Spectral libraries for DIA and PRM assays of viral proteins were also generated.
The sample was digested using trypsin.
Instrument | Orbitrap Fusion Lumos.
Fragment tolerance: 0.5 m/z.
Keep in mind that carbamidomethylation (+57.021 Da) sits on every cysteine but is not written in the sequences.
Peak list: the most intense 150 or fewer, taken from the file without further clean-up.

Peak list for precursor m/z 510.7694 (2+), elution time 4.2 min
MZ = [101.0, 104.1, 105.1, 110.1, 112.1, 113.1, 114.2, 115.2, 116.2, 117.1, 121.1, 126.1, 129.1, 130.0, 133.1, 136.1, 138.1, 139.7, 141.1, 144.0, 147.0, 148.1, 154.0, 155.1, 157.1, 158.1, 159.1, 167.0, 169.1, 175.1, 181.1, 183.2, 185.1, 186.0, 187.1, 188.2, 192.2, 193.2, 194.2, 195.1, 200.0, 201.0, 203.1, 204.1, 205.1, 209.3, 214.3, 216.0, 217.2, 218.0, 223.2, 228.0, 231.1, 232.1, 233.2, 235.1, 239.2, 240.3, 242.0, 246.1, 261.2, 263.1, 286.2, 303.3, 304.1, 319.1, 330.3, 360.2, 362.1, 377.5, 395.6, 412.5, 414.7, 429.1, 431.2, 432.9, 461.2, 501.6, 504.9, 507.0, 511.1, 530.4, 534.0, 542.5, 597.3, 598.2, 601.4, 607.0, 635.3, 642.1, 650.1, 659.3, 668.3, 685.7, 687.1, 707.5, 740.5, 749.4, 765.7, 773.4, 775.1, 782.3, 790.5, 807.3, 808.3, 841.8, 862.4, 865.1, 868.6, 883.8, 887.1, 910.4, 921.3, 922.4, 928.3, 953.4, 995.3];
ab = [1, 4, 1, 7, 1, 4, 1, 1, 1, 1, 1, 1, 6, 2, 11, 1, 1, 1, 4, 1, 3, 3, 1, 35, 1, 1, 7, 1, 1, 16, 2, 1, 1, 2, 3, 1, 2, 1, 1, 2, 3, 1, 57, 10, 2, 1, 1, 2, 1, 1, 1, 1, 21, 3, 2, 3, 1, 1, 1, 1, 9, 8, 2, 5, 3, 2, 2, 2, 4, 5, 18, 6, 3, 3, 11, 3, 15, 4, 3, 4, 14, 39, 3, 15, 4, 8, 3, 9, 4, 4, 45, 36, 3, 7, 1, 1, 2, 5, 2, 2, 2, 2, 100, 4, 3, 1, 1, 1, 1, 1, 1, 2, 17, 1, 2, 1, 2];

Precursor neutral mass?
1019.524 Da; that is (m/z − 1.00728) times 2.

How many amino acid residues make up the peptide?
Residues: 8.

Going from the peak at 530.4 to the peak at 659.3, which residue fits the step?
They sit 128.9 apart, and that matches glutamate (E) (residue mass 129.0).

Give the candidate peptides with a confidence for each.
VMMEVQKR, very high, 99%

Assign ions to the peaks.
790.5 is y6; 203.1 is a2; 530.4 is y4; 659.3 is y5; 231.1 is b2; 395.6 is y6²⁺; 921.3 is y7; 175.1 is y1; 461.2 is y7²⁺; 431.2 is y3; 303.3 is y2; 104.1 is M immonium; 362.1 is b3; 286.2 is y2-NH3; 773.4 is y6-NH3; 330.3 is y5²⁺; 922.4 is y7 13C

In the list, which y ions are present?
y1, y2, y3, y4, y5, y6 and y7.

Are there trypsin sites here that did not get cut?
Cleavage did not occur after K7; the total is 1.

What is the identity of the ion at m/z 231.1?
m/z 231.1 = b2; the first 2 residues (VM), charge 1+.

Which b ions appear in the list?
b2 and b3.